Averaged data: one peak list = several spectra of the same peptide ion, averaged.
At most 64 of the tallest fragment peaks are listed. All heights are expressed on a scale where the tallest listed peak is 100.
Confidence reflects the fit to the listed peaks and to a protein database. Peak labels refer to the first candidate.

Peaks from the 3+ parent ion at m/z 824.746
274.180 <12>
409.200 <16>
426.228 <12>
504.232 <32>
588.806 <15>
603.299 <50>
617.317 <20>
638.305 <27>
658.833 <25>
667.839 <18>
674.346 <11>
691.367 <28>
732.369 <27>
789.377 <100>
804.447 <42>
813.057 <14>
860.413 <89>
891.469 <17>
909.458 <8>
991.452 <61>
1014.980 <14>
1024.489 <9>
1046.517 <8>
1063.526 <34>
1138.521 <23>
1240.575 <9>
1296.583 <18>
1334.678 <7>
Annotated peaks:
274.18 → y2
409.20 → b4-NH3
426.23 → b4
504.23 → y4
603.30 → y5
674.35 → b7-NH3
691.37 → b7
789.38 → y6
804.45 → b8
860.41 → y7
991.45 → y8
1014.98 → y19-H2O++
1063.53 → b11
1138.52 → y9
1296.58 → y11
1334.68 → b14
Possible peptides:
  QPLSPPALSGDLGTFMAWVDDVR [firm]
Modifications: none
Molecular formula: C111H170N28O34S
Theoretical neutral mass: 2471.2155 Da
Intensity explained: 74%
Residues the ladder does not order: Q1-S4, P5-A7, S9-D11, G13-T14, V22-R23

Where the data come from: Derived from Zea mays. Ions fragmented via CID.